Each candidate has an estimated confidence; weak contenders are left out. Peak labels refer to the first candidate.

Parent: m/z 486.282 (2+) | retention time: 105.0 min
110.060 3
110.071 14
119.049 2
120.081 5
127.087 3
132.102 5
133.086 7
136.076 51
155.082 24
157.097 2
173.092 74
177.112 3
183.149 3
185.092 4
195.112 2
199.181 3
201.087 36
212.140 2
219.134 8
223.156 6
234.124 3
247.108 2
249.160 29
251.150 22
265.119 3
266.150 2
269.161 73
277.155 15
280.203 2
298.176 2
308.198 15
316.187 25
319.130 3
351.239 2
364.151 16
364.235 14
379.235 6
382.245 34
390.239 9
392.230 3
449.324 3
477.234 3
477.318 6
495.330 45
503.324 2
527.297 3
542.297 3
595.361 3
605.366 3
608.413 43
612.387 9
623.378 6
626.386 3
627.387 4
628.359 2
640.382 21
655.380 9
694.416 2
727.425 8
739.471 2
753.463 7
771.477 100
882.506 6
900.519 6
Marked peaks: y1 +L (132.102), y2 +H (269.161), y3 +L (382.245), y4 +I (495.330), y5 +L (608.413), y6 +Y (771.477), y7 +E (900.519), b2 +AE (201.087), b3 +Y (364.151), b4 +L (477.234), y2-H2O (251.150), y3-H2O (364.235), y4-H2O (477.318), y7-H2O (882.506), a2 (173.092), YLI internal (390.239), YLIL internal (503.324), H immonium (110.071), Y immonium (136.076)
Match: AEYLILHL
Probability correct: 0.99
Molecular formula: C47H74N10O12
Intensity explained: 67%
Bond coverage: 7 of 7
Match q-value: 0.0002
Organism: Homo sapiens
Residues the ladder does not order: none
Apparently also in the isolation window: IYAPPLPSL, charge 2, m/z 485.78; its peaks: y2 (219.134), b2 (277.155), y3 (316.187), b5 (542.297), y6 (623.378), b6 (655.380), y7 (694.416)

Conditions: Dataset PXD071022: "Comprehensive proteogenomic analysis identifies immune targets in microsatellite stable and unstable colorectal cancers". The sample was prepared from Homo sapiens. The sample: material: primary tumor tissue (large intestine); clinical group: colorectal adenocarcinoma; extract: HLA class I peptides (W6/32 immunoprecipitation). Protease treatment was omitted before the peptides were measured. Spectra were acquired on Orbitrap Ascend.